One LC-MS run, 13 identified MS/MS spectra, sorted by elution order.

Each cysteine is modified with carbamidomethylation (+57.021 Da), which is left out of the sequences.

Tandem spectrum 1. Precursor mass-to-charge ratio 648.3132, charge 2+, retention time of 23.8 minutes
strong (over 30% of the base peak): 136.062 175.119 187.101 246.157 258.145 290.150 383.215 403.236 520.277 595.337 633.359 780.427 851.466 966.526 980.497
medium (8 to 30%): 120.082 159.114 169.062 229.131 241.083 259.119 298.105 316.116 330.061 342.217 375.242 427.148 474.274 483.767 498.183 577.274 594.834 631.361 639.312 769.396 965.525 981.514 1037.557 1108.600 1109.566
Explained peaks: 120.082: immonium F, 169.062: b2-H2O, 175.119: y1, 229.131: y2-NH3, 246.157: y2, 298.105: b3-H2O, 316.116: b3, 383.215: y3, 427.148: b4-H2O, 498.183: b5-H2O, 520.277: y4, 633.359: y5, 639.312: parent-H2O^2, 780.427: y6, 851.466: y7, 980.497: y8, 1109.566: y9
Interpretation: EGEEAFLHHAR
Est. probability: 0.99
Matched intensity: 51%
Cleavages seen: 9 of 10
Protein's organism: Brucella abortus

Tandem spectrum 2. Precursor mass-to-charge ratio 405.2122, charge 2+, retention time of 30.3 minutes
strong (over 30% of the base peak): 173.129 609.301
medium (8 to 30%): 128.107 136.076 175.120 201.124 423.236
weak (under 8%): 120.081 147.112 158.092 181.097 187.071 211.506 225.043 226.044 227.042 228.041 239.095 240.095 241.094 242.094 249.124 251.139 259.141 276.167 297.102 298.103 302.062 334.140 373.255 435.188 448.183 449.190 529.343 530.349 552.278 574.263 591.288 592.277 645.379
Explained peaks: 120.081: immonium F, 158.092: y1-NH3, 173.129: a2, 175.120: y1, 187.071: int GE, 201.124: b2, 249.124: int FT, 259.141: y2-NH3, 276.167: y2, 334.140: int GEF, 423.236: y3, 435.188: int GEFT, 552.278: y4, 591.288: y5-H2O, 592.277: y5-NH3, 609.301: y5
Interpretation: SIGEFTR
Est. probability: 0.99
Matched intensity: 78%
Cleavages seen: 5 of 6
Protein's organism: Brucella abortus

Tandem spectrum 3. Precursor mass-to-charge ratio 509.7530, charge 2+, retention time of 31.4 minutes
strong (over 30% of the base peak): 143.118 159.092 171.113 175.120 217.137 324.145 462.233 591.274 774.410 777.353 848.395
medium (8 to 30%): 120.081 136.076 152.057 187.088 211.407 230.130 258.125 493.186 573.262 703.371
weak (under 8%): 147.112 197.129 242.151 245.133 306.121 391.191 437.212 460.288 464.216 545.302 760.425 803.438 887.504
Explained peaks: 143.118: a2, 159.092: immonium W, 171.113: b2, 175.120: y1, 230.130: int AW-CO, 242.151: b3, 258.125: int AW, 391.191: y3, 462.233: y4, 573.262: y5-H2O, 591.274: y5, 777.353: y6, 848.395: y7
Interpretation: AVAWEATDR
Est. probability: 0.99
Matched intensity: 57%
Cleavages seen: 6 of 8
Protein's organism: Brucella abortus

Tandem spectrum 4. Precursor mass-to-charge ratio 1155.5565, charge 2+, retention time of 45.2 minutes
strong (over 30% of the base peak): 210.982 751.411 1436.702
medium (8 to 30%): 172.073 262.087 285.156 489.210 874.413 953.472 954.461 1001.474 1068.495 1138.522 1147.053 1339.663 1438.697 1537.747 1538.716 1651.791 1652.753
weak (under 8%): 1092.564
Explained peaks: 172.073: b2, 262.087: int TC, 285.156: b3, 489.210: int TCLN, 751.411: y6, 874.413: b8, 953.472: y8, 1068.495: y9, 1147.053: parent-NH3^2, 1339.663: y12, 1436.702: y13, 1537.747: y14, 1651.791: y15
Interpretation: NGITCLNTPGTIDSDYRGEVK
Est. probability: 0.90
Matched intensity: 71%
Cleavages seen: 9 of 20
Protein's organism: Brucella abortus

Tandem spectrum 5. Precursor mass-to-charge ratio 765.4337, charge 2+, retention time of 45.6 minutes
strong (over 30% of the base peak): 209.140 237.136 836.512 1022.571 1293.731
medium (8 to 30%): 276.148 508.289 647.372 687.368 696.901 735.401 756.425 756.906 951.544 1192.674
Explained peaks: 209.140: a2, 237.136: b2, 508.289: b5, 647.372: y12^2, 696.901: y13^2, 756.425: parent-H2O^2, 756.906: parent-NH3^2, 836.512: y7, 951.544: y8, 1022.571: y9, 1192.674: y11, 1293.731: y12
Interpretation: HVTAVADHLVQALR
Est. probability: 0.90
Matched intensity: 91%
Cleavages seen: 6 of 13
Protein's organism: Brucella abortus

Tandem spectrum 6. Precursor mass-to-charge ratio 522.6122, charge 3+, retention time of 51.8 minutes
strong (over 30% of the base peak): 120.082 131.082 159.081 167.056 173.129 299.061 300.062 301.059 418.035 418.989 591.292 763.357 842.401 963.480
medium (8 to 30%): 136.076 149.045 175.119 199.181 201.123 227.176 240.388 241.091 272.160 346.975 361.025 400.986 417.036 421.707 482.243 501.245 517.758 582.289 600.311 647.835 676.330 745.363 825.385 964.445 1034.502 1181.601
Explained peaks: 120.082: immonium F, 131.082: a2, 175.119: y1, 272.160: b3, 482.243: y8^2, 517.758: y9^2, 582.289: y10-H2O^2, 591.292: y10^2, 647.835: y11^2, 676.330: y5, 763.357: y6, 963.480: y8, 1034.502: y9
Interpretation: SALLFASLSKDEER
Est. probability: 0.98
Matched intensity: 32%
Cleavages seen: 7 of 13
Protein's organism: Brucella abortus

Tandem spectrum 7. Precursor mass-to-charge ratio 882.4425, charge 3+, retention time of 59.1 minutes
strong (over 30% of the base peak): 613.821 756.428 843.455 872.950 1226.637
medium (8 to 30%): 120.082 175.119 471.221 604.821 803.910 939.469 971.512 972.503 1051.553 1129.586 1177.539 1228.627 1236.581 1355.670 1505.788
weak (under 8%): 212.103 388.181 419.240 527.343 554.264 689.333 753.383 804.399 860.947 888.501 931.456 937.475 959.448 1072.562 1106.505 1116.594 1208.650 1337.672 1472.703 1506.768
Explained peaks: 120.082: immonium F, 175.119: y1, 388.181: b5, 471.221: b6-H2O, 604.821: y11-H2O^2, 613.821: y11^2, 756.428: y6, 843.455: y7, 959.448: b11, 971.512: y8, 1072.562: y9, 1106.505: b12, 1129.586: y10, 1177.539: b13, 1226.637: y11, 1337.672: y12-H2O, 1355.670: y12
Interpretation: SGSGVTPASTNFAIEPGTQSPEELIR
Est. probability: 0.90
Matched intensity: 65%
Cleavages seen: 12 of 25
Protein's organism: Brucella abortus

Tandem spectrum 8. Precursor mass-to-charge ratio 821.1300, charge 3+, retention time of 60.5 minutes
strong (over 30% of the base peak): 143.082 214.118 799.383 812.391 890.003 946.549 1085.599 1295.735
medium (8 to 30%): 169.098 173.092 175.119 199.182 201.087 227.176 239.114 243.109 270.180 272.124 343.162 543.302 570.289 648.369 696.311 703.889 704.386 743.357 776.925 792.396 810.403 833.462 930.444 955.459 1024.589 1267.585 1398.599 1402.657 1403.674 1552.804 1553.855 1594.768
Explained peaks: 143.082: b2, 169.098: int PA, 173.092: int AE-CO, 175.119: y1, 199.182: int IL-CO, 201.087: int AE, 214.118: b3, 227.176: int IL, 270.180: int GVI, 272.124: int AAE, 343.162: b4, 543.302: y10^2, 570.289: b7, 648.369: y12^2, 703.889: y13-NH3^2, 704.386: y13-NH3^2+i, 776.925: y14^2, 833.462: y15^2, 890.003: y16^2, 946.549: y17^2, 1024.589: y19^2, 1085.599: y10, 1295.735: y12
Interpretation: AAAEAGVILIEQPLPAGKDEILSR
Est. probability: 0.90
Matched intensity: 65%
Cleavages seen: 11 of 23
Protein's organism: Brucella abortus

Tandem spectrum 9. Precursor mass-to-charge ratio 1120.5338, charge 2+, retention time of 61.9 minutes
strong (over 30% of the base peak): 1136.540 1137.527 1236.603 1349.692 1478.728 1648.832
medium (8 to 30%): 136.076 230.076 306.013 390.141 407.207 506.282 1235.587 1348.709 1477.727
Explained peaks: 136.076: immonium Y, 230.076: b2, 407.207: y3, 506.282: y4, 1136.540: y10, 1235.587: y11, 1348.709: y12, 1477.727: y13, 1478.728: y13+i
Interpretation: NDYEAGLELVSSNENVVMTR
Est. probability: 0.90
Matched intensity: 53%
Cleavages seen: 7 of 19
Protein's organism: Brucella abortus

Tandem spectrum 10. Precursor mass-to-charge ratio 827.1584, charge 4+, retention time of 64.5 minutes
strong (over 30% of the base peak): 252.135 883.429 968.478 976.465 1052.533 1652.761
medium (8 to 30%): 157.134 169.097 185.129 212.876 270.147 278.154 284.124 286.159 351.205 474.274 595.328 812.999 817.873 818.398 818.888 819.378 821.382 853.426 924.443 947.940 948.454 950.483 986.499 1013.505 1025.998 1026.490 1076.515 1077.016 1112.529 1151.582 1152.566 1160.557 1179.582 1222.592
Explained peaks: 157.134: a2, 169.097: int AP, 185.129: b2, 252.135: int PAT-H2O, 270.147: int PAT, 284.124: int PAD, 595.328: y4, 817.873: y14-H2O^2, 883.429: y15^2, 924.443: y7, 947.940: y16^2, 968.478: b10-H2O, 976.465: y17^2, 986.499: b10, 1025.998: y18^2, 1026.490: y18^2+i, 1052.533: y8, 1076.515: y19^2, 1077.016: y19^2+i, 1160.557: y21^2, 1652.761: y14
Interpretation: ALTWDGTIGAPATVGEIPADMADKAEEYREK
Est. probability: 0.90
Matched intensity: 74%
Cleavages seen: 11 of 30
Protein's organism: Brucella abortus

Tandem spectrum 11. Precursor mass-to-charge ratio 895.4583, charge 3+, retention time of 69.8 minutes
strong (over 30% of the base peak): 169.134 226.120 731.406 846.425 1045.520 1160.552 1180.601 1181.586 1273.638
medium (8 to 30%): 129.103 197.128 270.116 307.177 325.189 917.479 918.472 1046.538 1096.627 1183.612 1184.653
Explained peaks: 169.134: a2, 197.128: b2, 226.120: int PQ, 307.177: b3-H2O, 325.189: b3, 731.406: y7, 846.425: y8, 917.479: y9, 1045.520: y10, 1160.552: y11, 1180.601: y23^2, 1273.638: y12
Interpretation: VPQPGAFSEADKAILDQADAALETAR
Est. probability: 0.90
Matched intensity: 77%
Cleavages seen: 8 of 25
Protein's organism: Brucella abortus

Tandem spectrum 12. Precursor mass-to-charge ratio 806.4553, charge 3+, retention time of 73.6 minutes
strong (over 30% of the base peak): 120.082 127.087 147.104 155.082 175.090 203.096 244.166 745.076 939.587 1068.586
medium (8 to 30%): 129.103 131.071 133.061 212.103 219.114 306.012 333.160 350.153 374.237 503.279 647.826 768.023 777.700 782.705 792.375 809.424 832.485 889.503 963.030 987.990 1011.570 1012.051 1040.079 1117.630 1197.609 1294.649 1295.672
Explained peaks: 120.082: immonium F, 129.103: y1-H2O, 212.103: int PGG, 374.237: y3, 503.279: y4, 745.076: y20^3, 889.503: y15^2, 939.587: y8, 963.030: y16^2, 1011.570: y17^2, 1040.079: y18^2, 1068.586: y19^2
Interpretation: LAPGGPFDLERPIDPLILENLK
Est. probability: 0.90
Matched intensity: 36%
Cleavages seen: 9 of 21
Protein's organism: Brucella abortus

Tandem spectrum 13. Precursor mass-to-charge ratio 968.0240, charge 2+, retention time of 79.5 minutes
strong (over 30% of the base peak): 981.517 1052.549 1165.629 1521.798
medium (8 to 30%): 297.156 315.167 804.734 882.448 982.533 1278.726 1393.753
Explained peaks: 297.156: b3-H2O, 315.167: b3, 882.448: y7, 981.517: y8, 1052.549: y9, 1165.629: y10, 1278.726: y11, 1393.753: y12, 1521.798: y13
Interpretation: VSQVQDLIAVYTMLAQR
Est. probability: 0.99
Matched intensity: 93%
Cleavages seen: 8 of 16
Protein's organism: Brucella abortus

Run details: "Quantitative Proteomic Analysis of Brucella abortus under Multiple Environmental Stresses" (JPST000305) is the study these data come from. The sample was obtained from Brucella abortus. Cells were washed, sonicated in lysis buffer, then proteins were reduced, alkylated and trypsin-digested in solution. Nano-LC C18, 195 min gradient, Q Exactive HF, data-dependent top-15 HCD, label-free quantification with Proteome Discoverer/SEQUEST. Sample conditions: strain: 104-M; material: cells. Proteins were proteolysed with trypsin.